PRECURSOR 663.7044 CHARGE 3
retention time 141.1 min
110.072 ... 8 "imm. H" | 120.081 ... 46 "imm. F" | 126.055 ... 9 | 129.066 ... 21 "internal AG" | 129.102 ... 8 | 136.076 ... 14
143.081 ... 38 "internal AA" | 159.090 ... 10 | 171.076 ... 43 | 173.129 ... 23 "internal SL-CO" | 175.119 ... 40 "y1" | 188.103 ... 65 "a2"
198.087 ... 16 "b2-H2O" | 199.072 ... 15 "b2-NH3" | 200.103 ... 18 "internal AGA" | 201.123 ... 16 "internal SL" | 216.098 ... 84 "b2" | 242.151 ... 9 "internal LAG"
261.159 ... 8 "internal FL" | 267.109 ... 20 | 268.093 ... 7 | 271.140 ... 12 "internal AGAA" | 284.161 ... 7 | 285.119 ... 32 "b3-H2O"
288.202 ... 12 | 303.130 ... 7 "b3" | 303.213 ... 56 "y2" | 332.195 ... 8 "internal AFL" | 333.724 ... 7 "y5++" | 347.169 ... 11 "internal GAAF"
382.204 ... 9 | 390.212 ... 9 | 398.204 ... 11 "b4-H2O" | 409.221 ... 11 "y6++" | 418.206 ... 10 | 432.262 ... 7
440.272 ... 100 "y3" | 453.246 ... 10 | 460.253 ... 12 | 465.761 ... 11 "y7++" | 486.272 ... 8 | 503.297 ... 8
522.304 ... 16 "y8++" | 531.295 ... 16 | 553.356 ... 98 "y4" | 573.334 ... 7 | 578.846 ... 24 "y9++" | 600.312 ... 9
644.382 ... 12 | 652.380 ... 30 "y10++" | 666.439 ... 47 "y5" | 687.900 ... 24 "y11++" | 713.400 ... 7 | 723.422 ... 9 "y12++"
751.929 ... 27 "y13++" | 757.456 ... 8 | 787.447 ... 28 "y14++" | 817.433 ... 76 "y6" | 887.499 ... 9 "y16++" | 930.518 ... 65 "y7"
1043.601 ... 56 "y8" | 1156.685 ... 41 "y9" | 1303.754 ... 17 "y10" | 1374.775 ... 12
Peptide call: NTSLAGAAFLLLC[Trioxidation]LLHKR
Assignment confidence: 0.90
Elemental formula: C88H149N25O25S
Calculated mass: 1988.0877 Da
Error: +1.8 ppm
Bonds covered: 16 of 17
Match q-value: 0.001
Neutral mass: 1988.091 Da
Residues whose order the peaks leave open: N1-T2

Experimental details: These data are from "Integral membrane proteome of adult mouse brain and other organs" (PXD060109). Sample species: Mus musculus. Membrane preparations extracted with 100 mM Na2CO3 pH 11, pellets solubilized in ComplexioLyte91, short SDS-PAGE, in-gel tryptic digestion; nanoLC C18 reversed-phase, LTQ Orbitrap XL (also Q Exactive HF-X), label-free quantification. Proteolytic enzyme: trypsin.